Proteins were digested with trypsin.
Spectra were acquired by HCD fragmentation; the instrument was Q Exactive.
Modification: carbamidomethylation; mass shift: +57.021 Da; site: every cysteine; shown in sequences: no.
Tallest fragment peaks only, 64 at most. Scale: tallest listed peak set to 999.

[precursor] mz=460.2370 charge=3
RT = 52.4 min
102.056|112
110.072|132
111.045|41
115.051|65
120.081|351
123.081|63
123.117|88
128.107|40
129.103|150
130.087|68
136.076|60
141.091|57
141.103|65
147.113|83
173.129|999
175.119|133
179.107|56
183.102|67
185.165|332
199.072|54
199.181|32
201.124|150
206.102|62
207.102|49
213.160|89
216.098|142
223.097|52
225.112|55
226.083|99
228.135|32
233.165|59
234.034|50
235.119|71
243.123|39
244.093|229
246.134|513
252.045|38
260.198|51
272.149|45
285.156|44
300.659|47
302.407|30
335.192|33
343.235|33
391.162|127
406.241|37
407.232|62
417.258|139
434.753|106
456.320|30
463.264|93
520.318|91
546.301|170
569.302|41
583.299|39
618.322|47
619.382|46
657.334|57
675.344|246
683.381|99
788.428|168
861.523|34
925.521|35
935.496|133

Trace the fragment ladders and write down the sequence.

The uncharged mass of the precursor at m/z 460.2370 (3+) is 1377.689 Da.

y-ion series, C-terminus onward, starting at 19.018 (water plus a proton):
y1 175.119: +156.101 = R
y 417.258: +242.139 = possibly E + L/I, or K + N
y 546.301: +129.043 = E
y 675.344: +129.043 = E
y 788.428: +113.084 = L/I
y 935.496: +147.068 = F
Difference between MH+ and the last y ion: 443.20 = a gap that this step does not resolve

The steps fix [443.20]FLEE[242.139]R, where a mass stands for residues that they leave open. L stands for leucine or isoleucine, which have the same mass.

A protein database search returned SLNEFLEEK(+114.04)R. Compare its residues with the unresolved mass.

443.20: SLNE, 443.202 by calculation
242.139: K(+114.04), 242.138 by calculation
The peptide's calculated mass is 1377.689 Da.

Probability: 0.99
Assigned peaks: a2 (173.129), F immonium (120.081), y4 (675.344), y3 (546.301), y5 (788.428), b2 (201.124), y2 (417.258), y1 (175.119), y6 (935.496), internal-NEF (391.162), E immonium (102.056), y4-H2O (657.334)